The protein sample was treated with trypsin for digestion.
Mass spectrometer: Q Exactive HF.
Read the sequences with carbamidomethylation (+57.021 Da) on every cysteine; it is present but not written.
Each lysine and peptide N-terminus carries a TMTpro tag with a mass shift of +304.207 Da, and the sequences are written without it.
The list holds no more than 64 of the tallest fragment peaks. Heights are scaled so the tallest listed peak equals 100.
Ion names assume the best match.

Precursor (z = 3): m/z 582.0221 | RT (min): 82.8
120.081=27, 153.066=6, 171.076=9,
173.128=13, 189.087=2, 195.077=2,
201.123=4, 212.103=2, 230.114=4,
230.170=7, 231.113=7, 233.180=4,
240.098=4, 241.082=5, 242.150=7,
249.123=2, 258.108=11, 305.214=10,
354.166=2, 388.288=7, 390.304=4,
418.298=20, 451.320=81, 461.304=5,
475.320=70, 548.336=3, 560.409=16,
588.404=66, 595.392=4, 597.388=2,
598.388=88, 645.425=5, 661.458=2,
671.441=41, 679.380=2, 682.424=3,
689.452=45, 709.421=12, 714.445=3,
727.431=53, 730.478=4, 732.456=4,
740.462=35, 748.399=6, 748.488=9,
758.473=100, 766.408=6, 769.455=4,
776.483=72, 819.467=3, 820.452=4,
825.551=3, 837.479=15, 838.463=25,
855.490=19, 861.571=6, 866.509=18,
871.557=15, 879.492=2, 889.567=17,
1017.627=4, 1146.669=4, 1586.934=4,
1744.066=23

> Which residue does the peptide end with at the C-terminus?
Lysine, symbol K.

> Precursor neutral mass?
Taking the proton mass 1.00728 off the m/z and then multiplying by 3 gives 1743.044 Da.

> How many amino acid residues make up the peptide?
Peptide length = 10 residues.

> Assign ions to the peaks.
451.320: y1 +K, 598.388: y2 +F, 727.431: y3 +E, 855.490: y4 +Q, 418.298: b1 +L, 475.320: b2 +G, 588.404: b3 +I, 689.452: b4 +T, 776.483: b5 +S, 889.567: b6 +L, 1017.627: b7 +Q, 1146.669: b8 +E, 709.421: y3-H2O, 837.479: y4-H2O, 838.463: y4-NH3, 671.441: b4-H2O, 758.473: b5-H2O, 871.557: b6-H2O, 390.304: a1, 560.409: a3, 661.458: a4, 748.488: a5, 861.571: a6, 171.076: internal-TS-H2O, 173.128: internal-SL-CO, 189.087: internal-TS, 201.123: internal-SL, 230.114: internal-QE-CO, 240.098: internal-QE-H2O, 242.150: internal-LQ, 258.108: internal-QE, 120.081: immonium F, 305.214: intact tag

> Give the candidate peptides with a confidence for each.
LGITSLQEFK
Confidence: confident, 99%
Likely also present: GVSMSLPSSPLLPR, charge 3, m/z 582.34; its peaks: 461.304: b2, 548.336: b3, 595.392: y5, 679.380: b4, 682.424: y6, 766.408: b5, 769.455: y7, 866.509: y8, 879.492: b6